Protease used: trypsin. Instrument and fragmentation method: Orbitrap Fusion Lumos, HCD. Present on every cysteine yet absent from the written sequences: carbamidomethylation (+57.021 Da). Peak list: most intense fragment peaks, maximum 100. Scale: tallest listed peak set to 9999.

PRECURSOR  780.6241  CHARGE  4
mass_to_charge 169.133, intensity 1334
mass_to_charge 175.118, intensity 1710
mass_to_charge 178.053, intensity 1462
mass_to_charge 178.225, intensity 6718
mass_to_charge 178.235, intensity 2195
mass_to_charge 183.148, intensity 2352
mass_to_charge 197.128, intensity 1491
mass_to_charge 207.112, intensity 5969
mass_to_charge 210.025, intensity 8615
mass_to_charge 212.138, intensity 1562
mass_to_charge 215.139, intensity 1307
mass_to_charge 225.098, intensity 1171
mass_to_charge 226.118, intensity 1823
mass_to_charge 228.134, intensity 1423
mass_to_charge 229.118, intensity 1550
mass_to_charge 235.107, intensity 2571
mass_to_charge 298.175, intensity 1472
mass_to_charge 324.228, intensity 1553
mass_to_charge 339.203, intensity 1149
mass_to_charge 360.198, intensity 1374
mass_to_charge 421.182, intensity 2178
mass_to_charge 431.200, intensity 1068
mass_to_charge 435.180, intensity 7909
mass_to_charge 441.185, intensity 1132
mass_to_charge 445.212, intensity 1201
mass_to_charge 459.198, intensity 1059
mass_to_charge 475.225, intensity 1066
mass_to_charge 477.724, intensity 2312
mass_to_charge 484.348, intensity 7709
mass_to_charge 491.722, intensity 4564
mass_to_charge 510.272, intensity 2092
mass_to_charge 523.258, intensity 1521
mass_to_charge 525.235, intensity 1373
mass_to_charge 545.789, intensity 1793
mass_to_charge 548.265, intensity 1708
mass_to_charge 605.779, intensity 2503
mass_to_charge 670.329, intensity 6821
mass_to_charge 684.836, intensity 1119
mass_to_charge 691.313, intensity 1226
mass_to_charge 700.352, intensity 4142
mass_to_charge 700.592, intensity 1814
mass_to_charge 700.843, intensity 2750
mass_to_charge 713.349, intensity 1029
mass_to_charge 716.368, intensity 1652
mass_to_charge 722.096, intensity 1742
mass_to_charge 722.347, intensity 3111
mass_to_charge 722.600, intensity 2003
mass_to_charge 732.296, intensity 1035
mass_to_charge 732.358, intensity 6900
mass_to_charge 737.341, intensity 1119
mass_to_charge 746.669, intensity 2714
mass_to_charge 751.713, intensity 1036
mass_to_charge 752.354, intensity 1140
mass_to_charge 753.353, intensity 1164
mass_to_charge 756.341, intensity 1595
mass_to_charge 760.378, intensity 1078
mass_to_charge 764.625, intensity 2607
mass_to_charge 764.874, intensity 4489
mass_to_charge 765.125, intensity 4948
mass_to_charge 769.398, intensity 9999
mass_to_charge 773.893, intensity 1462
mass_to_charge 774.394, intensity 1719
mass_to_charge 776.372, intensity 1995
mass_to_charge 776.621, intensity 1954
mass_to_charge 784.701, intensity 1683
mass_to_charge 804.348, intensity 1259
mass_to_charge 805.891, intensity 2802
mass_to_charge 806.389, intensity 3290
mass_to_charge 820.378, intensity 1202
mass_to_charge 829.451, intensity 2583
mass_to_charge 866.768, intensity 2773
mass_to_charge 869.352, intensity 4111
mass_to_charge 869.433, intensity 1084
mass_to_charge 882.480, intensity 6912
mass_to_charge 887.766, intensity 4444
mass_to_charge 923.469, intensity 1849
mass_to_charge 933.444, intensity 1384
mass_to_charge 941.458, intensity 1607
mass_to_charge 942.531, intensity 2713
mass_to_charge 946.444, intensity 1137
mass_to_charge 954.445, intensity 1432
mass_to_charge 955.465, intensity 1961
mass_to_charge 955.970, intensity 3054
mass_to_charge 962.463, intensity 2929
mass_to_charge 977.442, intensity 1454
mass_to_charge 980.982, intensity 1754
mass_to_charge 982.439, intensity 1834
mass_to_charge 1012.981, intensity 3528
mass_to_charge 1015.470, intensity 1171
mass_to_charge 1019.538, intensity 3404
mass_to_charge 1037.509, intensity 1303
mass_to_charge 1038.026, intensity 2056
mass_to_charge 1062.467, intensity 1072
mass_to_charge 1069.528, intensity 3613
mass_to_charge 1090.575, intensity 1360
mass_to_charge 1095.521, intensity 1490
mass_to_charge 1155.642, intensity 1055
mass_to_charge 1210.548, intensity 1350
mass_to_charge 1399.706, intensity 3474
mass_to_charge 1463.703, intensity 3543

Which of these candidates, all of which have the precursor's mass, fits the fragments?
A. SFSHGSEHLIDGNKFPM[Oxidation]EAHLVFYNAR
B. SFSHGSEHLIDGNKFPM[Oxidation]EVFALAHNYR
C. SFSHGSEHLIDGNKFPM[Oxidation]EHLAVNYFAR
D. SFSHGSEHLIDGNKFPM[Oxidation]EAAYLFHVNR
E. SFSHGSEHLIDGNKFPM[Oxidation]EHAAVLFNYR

SFSHGSEHLIDGNKFPM[Oxidation]EAHLVFYNAR, candidate A. Counting the matched b and y ions gives 33 for A, 26 for B, 28 for C, 28 for D and 28 for E.

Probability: 0.99
Assignments: y6 at 769.40, b8++ at 435.18, y7 at 882.48, y12++ at 732.36, y5 at 670.33, a2 at 207.11, precursor-CH4SO++++ iso2 at 765.13, b9++ at 491.72, precursor-CH4SO++++ iso1 at 764.87, y23+++ at 887.77, b8 at 869.35, y18++ at 1069.53, y12 at 1463.70, y17++ at 1012.98, y12-CH4SO at 1399.71, y8 at 1019.54, y13++ iso1 at 806.39, y25++++ iso1 at 722.35, y16++ iso1 at 955.97, y25+++ at 962.46, y13++ at 805.89, b20+++ at 746.67, precursor-CH4SO++++ at 764.63, b2 at 235.11, b11++ at 605.78, y8++ at 510.27, y25++++ iso2 at 722.60, precursor-NH3++++ at 776.37, y16++ at 955.47, precursor-NH3++++ iso1 at 776.62, y16-CH4SO++ at 923.47, b9 at 982.44, y9++ at 545.79, y17-CH4SO++ at 980.98, y25++++ at 722.10, y13-CH4SO++ iso1 at 774.39, y1 at 175.12, b10++ at 548.27, internal-ID at 229.12, y4 at 523.26, b10 at 1095.52, y13-CH4SO++ at 773.89, a9 at 954.45, y24+++ at 933.44, y3 at 360.20, y9 at 1090.58, b11 at 1210.55, b13++ at 691.31, b15-NH3++ at 820.38, internal-SH at 225.10, b4-H2O at 441.19, a4 at 431.20, b4 at 459.20, b7 at 732.30, y18+++ at 713.35